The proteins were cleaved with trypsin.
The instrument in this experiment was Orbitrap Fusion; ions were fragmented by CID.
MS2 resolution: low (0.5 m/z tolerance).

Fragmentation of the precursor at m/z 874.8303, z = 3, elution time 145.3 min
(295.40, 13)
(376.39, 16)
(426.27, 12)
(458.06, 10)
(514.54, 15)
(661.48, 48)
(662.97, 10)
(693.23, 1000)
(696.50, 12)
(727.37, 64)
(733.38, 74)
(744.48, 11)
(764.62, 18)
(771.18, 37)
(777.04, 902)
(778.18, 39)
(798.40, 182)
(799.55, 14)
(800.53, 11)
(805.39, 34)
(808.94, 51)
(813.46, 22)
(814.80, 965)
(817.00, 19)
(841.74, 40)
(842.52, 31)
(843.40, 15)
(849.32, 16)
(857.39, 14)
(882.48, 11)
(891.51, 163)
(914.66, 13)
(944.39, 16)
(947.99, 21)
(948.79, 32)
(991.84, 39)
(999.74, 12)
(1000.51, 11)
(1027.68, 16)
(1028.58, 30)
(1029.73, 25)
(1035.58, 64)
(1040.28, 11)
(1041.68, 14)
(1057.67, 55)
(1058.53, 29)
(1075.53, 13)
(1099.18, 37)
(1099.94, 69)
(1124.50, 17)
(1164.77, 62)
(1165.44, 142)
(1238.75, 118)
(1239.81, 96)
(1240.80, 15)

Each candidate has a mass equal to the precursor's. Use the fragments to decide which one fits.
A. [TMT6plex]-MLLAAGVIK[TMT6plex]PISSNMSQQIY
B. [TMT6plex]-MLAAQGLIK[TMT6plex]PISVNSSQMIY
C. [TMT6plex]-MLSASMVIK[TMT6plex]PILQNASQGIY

[TMT6plex]-MLAAQGLIK[TMT6plex]PISVNSSQMIY, listed as B. Matched ions (b and y): 6 for A, 18 for B and 4 for C.

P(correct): 99%
What each peak is: 1028.58 = y9 | 1238.75 = y11 | 693.23 = b9 2+ | 841.74 = b12 2+ | 891.51 = b13 2+ | 991.84 = b15 2+ | 1035.58 = b16 2+ | 1099.18 = b17 2+ | 1164.77 = b18 2+ | 798.40 = b11 2+ or y12 2+ | 1029.73 = y9 13C | 1239.81 = y11 13C